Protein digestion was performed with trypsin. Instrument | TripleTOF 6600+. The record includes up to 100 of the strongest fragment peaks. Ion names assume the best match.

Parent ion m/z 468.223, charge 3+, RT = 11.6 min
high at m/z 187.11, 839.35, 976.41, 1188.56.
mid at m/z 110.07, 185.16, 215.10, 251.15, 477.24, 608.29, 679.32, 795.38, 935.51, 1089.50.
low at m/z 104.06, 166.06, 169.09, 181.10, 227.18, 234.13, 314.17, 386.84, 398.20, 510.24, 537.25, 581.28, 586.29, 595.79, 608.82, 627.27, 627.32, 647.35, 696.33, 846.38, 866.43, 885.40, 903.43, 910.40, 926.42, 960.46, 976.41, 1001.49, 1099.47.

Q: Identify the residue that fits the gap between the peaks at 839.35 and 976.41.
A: With a residue mass of 137.06, histidine (H) matches the gap of 137.06.

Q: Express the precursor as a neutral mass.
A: 1401.647 Da, found by subtracting 1.00728 from the m/z and multiplying the difference by 3.

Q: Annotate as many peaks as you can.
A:
477.24 → y4
608.29 → y5 +M
679.32 → y6 +A
839.35 → y7 +C(+57.02)
976.41 → y8 +H
1089.50 → y9 +I
1188.56 → y10 +V
215.10 → b2 +DV
314.17 → b3 +V
795.38 → b7
398.20 → b7^2+
926.42 → b8 +M
187.11 → a2
104.06 → Imm-M
110.07 → Imm-H

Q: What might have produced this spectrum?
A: DVVIHC(+57.02)AMSQSR
Probability correct: 0.99

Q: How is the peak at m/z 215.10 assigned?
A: Identity of m/z 215.10: b2 - the first 2 residues (DV), charge 1+.

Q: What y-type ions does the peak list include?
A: y4, y5, y6, y7, y8, y9 and y10.